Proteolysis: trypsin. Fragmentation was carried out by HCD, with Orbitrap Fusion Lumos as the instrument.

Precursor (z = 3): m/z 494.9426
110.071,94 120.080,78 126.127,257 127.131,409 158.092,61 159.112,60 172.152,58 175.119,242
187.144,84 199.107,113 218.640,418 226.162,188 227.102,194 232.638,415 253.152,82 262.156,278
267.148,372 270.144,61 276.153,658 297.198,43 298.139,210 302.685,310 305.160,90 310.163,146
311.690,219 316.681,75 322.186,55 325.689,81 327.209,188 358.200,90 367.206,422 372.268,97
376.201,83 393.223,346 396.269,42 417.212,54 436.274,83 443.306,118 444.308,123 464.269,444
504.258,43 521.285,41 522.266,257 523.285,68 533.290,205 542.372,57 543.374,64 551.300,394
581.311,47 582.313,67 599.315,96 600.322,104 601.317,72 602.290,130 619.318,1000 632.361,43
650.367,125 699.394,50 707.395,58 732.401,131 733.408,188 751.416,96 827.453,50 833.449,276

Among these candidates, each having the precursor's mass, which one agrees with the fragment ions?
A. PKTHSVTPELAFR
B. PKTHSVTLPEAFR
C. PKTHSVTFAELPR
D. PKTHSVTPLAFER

PKTHSVTLPEAFR, labeled B. Match counts for b and y ions: 15 for A, 18 for B, 12 for C and 13 for D.

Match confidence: confident, 99%
Annotation:
619.318,y5
276.153,b5^2
464.269,b4
367.206,b7-18^2
232.638,b4^2
551.300,b5
267.148,b5-18^2
393.223,y3
833.449,y7
522.266,y4
175.119,y1
298.139,int(PEA)
533.290,b5-18
227.102,int(PE)
733.408,b7-18
327.209,b3
310.163,y5^2
732.401,y6
602.290,y5-17
650.367,b6
199.107,int(PE-28)
751.416,b7
110.071,Imm-H
305.160,y2-17
376.201,b7^2
325.689,b6^2
120.080,Imm-F
316.681,b6-18^2
601.317,y5-18
158.092,y1-17
322.186,y2
581.311,b11^2
632.361,b6-18
504.258,y4-18